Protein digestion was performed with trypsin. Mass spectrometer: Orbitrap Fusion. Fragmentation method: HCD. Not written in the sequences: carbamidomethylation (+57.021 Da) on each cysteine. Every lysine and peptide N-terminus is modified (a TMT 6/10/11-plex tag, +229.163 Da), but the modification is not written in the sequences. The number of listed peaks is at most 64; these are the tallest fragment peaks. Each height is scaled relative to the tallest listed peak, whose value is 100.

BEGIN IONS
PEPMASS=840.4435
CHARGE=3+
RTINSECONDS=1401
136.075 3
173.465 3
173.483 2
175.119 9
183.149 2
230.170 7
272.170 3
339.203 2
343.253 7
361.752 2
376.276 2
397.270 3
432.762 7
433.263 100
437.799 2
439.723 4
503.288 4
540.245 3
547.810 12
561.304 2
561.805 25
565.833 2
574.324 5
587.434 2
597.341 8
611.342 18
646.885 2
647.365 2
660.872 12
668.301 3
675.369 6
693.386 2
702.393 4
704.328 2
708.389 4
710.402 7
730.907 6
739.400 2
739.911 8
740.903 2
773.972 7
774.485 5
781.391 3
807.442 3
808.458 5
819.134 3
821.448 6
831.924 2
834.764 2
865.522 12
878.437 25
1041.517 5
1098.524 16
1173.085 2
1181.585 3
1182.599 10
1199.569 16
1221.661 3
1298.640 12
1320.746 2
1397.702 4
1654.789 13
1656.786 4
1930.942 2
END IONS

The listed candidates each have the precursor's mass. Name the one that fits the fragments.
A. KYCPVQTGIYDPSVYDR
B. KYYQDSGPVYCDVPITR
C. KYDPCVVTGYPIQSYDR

Answer: C
b and y ions with a match: 3 for A, 3 for B and 23 for C.

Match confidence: 99%
Explained peaks: 136.075 = imm. Y, 175.119 = y_1, 230.170 = cleaved tag, 339.203 = int. PIQ, 433.263 = b_3^2, 439.723 = y_7^2, 540.245 = y_4, 561.805 = b_5^2, 587.434 = b_1, 611.342 = b_6^2, 660.872 = b_7^2, 668.301 = y_5, 702.393 = b_8-18^2, 704.328 = int. PIQSYD, 730.907 = b_9-18^2, 739.911 = b_9^2, 781.391 = y_6, 821.448 = b_10^2, 834.764 = parent-17^3, 865.522 = b_3, 878.437 = y_7, 1041.517 = y_8, 1098.524 = y_9, 1173.085 = b_16^2, 1199.569 = y_10, 1221.661 = b_6, 1298.640 = y_11, 1320.746 = b_7, 1397.702 = y_12, 1654.789 = y_14